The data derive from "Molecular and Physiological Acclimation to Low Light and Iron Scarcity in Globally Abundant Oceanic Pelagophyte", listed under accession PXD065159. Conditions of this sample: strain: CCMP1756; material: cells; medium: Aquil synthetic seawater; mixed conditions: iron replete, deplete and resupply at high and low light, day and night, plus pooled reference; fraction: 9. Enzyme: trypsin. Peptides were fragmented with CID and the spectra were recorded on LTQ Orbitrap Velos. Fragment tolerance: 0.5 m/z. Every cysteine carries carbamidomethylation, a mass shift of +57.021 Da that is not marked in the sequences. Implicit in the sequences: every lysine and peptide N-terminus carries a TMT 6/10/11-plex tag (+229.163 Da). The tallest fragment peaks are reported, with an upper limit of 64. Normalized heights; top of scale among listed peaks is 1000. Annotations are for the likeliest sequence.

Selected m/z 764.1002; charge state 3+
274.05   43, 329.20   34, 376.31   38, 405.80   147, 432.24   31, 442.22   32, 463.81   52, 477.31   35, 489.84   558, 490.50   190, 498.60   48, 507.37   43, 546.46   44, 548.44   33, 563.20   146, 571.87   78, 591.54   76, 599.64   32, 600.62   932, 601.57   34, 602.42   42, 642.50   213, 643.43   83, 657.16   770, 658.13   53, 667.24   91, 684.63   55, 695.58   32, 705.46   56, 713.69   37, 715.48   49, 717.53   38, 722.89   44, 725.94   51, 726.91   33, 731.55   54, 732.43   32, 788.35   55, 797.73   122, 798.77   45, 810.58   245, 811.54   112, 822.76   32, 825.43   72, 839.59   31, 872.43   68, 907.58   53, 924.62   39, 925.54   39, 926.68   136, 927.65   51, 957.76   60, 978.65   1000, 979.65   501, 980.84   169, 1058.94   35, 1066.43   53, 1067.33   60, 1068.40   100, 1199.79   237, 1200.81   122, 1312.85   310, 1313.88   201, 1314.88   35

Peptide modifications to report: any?
No, nothing to report.

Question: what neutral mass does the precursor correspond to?
Neutral mass = 3 × (m/z − 1.00728) = 2289.279 Da.

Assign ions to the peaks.
432.24: y3 +EQR | 642.50: y5 +PI | 810.58: y7 +PA | 405.80: y7²⁺ | 978.65: y9 +PA | 489.84: y9²⁺ | 546.46: y10²⁺ +I | 684.63: b4 | 797.73: b5 +I | 926.68: b6 +E | 1199.79: b9 +SEG | 600.62: b9²⁺ | 1312.85: b10 +I | 657.16: b10²⁺ | 705.46: b11²⁺ +P | 591.54: b9-H2O²⁺ | 643.43: y5+i | 798.77: b5+i | 811.54: y7+i | 927.65: b6+i | 979.65: y9+i | 1200.81: b9+i | 1313.88: b10+i

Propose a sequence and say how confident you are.
LLDIIESEGIPAPAPIEQR
Match probability: 99%
Could also be: none